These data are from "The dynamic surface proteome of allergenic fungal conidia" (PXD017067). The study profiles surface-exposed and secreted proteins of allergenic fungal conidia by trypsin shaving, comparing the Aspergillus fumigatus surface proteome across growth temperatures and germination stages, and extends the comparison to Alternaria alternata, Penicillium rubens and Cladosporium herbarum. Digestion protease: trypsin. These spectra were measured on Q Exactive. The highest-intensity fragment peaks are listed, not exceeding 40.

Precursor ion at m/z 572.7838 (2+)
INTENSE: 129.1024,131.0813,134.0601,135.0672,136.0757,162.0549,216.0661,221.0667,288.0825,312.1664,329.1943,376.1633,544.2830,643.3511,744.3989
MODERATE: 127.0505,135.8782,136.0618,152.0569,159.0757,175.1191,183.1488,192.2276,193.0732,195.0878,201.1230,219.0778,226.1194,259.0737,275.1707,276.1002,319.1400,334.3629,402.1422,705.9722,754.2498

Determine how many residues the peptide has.
11 residues in total.

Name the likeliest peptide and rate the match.
GDDLTVTNPGR
Certainty: 99%
Other possibilities: none found

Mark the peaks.
y1 = 175.1191, y3 = 329.1943, y5 = 544.2830, y6 = 643.3511, y7 = 744.3989, b3 = 288.0825, y3-NH3 = 312.1664